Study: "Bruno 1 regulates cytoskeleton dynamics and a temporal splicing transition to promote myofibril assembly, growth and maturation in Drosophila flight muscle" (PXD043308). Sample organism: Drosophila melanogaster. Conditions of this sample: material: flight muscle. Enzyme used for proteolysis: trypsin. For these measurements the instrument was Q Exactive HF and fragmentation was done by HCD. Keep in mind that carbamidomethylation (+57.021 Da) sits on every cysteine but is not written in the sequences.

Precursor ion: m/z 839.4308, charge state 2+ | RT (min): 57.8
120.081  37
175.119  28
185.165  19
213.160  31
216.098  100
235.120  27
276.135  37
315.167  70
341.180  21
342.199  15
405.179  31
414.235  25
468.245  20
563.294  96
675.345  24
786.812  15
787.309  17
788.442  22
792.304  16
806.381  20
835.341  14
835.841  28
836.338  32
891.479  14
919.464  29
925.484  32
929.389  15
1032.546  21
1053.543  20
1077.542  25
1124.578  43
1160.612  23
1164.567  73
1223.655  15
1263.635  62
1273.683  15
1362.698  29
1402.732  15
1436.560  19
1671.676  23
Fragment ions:
175.119  y1+
563.294  y4+
806.381  y6+
919.464  y7+
1032.546  y8+
1160.612  y9+
1273.683  y10+
1402.732  y11+
276.135  b2+
405.179  b3+
120.081  immonium F
Match: FQEIQLIQDPQYR
Est. probability: 0.99
Modifications: none
Formula: C76H116N20O23
Precursor mass error: -3.1 ppm
Intensity explained: 29%
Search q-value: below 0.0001